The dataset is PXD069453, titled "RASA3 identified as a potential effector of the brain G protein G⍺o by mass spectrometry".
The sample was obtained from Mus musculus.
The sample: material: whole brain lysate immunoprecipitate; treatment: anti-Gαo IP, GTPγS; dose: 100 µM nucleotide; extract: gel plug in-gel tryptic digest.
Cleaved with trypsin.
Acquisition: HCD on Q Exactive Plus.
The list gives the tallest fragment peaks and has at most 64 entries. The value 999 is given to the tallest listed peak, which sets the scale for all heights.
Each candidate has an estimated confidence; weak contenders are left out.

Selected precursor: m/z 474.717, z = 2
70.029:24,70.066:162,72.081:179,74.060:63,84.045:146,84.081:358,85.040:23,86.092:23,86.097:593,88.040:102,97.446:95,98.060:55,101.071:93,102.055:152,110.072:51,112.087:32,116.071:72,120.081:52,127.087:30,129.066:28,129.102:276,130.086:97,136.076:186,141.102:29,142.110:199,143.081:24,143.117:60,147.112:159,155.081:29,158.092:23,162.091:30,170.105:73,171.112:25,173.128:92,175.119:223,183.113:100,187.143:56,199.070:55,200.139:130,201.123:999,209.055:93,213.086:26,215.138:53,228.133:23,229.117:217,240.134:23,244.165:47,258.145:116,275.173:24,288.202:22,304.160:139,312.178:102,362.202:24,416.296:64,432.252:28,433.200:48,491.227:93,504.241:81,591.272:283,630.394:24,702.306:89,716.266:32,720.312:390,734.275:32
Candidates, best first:
* DLESAEER (0.99)
Mods: none; Molecular formula: C37H61N11O18; Monoisotopic mass: 947.4196 Da; Matched intensity: 48%; Bond coverage: 6 of 7; Source protein: 26S proteasome non-ATPase regulatory subunit 3 (Psmd3, P14685); Residues: 500-507; Taxon: Mus musculus; Neutral mass: 947.419 Da
Assigned peaks:
201.123	a2
86.097	imm L/I
720.312	y6
591.272	y5
175.119	y1
229.117	b2
102.055	imm E
84.045	imm E-H2O
304.160	y2
88.040	a1
702.306	y6-H2O
504.241	y4
433.200	y3
112.087	imm R-NH3
158.092	y1-NH3